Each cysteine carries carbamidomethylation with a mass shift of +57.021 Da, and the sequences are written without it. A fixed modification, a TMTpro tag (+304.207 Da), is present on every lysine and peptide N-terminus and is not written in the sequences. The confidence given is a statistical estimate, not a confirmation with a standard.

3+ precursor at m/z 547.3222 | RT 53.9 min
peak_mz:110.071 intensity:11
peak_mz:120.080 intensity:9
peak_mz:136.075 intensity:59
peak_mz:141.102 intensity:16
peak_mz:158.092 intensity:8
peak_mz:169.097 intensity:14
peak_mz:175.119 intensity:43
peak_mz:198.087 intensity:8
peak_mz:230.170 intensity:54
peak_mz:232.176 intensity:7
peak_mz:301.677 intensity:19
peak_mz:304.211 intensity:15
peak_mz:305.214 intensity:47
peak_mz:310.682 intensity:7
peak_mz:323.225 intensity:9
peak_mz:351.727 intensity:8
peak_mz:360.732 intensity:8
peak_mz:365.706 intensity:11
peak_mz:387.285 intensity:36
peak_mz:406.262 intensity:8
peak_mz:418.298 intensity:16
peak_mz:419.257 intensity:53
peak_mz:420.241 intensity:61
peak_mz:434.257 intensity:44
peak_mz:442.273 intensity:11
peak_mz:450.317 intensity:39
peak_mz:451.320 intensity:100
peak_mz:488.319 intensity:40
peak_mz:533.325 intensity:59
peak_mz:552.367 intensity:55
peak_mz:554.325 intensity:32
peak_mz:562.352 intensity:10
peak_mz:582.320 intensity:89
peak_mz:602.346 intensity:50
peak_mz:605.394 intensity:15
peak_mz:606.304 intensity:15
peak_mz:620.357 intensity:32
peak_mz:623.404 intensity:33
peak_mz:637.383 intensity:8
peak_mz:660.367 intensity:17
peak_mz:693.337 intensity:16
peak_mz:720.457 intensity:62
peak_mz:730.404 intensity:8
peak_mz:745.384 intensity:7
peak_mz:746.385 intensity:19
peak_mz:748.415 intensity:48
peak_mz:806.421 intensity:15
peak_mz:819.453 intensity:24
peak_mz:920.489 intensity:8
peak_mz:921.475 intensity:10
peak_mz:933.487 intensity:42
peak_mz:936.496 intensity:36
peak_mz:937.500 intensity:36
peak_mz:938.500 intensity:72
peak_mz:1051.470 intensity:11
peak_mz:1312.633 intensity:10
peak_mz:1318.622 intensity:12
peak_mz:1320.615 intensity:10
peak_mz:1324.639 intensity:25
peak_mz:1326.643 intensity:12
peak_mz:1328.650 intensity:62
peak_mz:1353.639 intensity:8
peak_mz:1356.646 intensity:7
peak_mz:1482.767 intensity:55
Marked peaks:
intact tag	305.214
y(4)-H2O^2	351.727
y(4)^2	360.732
b(1)	420.241
y(1)	451.320
b(2)	533.325
y(2)	552.367
y(8)^2	554.325
b(3)-H2O	602.346
y(3)-H2O	605.394
b(3)	620.357
y(3)	623.404
y(4)	720.457
b(4)-H2O	730.404
b(4)	748.415
b(5)	819.453
Best hit: DISQATPATK
Posterior probability: 0.99
Runners-up: n/a
Chemical formula: C59[13C]14H124N14[15N]4O23
Bonds covered: 9 of 9
From protein: G patch domain-containing protein 8 (Gpatch8, A2A6A1)
Position in protein: 512-521
Organism: Mus musculus
Observed mass: 1638.945 Da
Stretches of unproven order: none
Apparently also in the isolation window: EGDSLLR, 2+, precursor 547.31. Ions: y(1) 175.119, y(4) 488.319, b(3) 606.304, y(6) 660.367, b(4) 693.337, b(5) 806.421

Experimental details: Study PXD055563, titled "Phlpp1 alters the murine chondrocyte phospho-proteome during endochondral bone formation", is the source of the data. Sample source (organism): Mus musculus. Recorded for this sample: material: chondrocytes; extract: total protein (unenriched); fraction: 04. Peptides were generated by digestion with trypsin. Spectrometer: Orbitrap Fusion Lumos.